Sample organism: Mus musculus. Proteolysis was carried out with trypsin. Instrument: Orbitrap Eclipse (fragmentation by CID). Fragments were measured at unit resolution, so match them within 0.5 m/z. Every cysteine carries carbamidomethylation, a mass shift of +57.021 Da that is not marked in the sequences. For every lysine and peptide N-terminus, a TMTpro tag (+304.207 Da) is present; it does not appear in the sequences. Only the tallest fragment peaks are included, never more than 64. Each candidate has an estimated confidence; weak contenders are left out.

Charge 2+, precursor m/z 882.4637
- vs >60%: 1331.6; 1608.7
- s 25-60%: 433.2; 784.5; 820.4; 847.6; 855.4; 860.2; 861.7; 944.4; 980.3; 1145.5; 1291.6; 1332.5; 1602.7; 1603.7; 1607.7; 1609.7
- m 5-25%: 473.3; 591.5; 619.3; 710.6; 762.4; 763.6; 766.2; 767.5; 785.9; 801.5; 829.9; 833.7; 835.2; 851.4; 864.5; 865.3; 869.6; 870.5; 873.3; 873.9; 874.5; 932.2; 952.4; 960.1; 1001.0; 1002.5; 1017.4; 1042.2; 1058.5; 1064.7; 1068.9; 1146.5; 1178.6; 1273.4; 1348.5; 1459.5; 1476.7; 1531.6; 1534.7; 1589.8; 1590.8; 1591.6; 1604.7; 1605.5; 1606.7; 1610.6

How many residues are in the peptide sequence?
Its length is 12 residues.

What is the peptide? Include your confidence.
1. QWSNCPTIGQIR (prob. 99%)

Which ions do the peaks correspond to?
1331.6 [y11], 784.5 [y7], 1145.5 [y10], 980.3 [b5], 433.2 [b1], 944.4 [y8], 820.4 [b4], 1291.6 [b8], 1332.5 [y11 isotope], 1058.5 [y9], 473.3 [y4], 952.4 [a5], 619.3 [b2], 1589.8 [b11], 873.3 [p-H2O++], 1146.5 [y10 isotope], 1590.8 [b11 isotope], 767.5 [y7-NH3], 1476.7 [b10], 1178.6 [b7], 1348.5 [b9]

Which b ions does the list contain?
b1, b2, b4, b5, b7, b8, b9, b10 and b11.

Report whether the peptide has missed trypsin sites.
No missed cleavages.

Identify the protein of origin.
Cathepsin B (Ctsb, P10605), residues 89 to 100.